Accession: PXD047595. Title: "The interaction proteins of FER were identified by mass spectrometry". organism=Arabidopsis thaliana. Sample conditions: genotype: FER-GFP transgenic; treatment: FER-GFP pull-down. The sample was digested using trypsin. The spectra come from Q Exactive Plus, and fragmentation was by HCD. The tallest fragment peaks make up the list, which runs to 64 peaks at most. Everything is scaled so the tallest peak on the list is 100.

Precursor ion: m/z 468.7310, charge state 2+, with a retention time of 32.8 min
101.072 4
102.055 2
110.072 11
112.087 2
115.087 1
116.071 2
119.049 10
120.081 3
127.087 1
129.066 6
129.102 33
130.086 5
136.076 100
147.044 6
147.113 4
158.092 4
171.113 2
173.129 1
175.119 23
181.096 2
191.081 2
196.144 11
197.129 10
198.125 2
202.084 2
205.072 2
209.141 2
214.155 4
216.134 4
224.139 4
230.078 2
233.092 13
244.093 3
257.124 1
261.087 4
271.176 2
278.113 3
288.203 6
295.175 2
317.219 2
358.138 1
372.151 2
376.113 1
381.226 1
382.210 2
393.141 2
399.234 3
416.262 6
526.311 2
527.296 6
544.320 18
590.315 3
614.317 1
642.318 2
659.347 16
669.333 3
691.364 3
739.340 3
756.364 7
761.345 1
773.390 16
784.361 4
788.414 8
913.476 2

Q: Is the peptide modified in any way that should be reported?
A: No, none.

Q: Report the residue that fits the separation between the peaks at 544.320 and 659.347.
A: That is a gap of 115.027, so it matches aspartate (D) (residue mass 115.027).

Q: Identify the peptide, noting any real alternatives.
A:
#1 YNDQQLR [99%]

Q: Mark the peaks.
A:
mz,ion
101.072,Imm-Q
112.087,Imm-R-NH3
136.076,Imm-Y
158.092,y1-NH3
175.119,y1
202.084,ND-CO internal
230.078,ND internal
244.093,DQ internal
257.124,QQ internal
261.087,b2-NH3
271.176,y2-NH3
278.113,b2
288.203,y2
358.138,NDQ internal
372.151,DQQ internal
376.113,b3-NH3
393.141,b3
399.234,y3-NH3
416.262,y3
526.311,y4-H2O
527.296,y4-NH3
544.320,y4
642.318,y5-NH3
659.347,y5
756.364,y6-NH3
773.390,y6